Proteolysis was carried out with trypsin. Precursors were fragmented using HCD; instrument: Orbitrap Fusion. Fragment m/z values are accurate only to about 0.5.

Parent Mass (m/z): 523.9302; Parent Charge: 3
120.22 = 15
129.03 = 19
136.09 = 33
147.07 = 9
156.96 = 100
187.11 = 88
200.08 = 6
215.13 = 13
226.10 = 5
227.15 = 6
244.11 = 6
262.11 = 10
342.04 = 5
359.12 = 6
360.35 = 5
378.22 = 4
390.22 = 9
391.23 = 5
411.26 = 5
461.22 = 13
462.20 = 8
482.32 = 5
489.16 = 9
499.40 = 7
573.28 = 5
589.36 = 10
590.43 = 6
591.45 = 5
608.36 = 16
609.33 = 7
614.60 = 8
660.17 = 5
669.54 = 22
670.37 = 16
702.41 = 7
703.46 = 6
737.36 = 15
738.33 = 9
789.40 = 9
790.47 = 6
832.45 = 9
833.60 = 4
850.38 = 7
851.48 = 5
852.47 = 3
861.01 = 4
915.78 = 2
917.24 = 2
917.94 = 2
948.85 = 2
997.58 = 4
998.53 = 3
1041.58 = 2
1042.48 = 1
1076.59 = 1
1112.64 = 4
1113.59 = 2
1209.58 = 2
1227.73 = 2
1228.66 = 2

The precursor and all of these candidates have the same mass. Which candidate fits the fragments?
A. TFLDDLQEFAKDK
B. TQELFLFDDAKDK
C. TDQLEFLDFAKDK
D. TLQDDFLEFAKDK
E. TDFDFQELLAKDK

Candidate D: TLQDDFLEFAKDK. How many b and y ions does each candidate match? 7 for A, 6 for B, 6 for C, 15 for D and 4 for E.

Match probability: 99%
Fragment matches:
- 120.22: F immonium
- 129.03: y1-H2O
- 147.07: y1
- 187.11: a2
- 215.13: b2
- 244.11: y2-H2O
- 262.11: y2
- 390.22: y3
- 461.22: y4
- 499.40: y8++
- 573.28: b5
- 608.36: y5
- 609.33: y5 13C
- 669.54: y11-H2O++
- 737.36: y6
- 738.33: y6 13C
- 832.45: y7-H2O
- 833.60: y7-H2O 13C
- 850.38: y7
- 997.58: y8
- 998.53: y8 13C
- 1112.64: y9
- 1113.59: y9 13C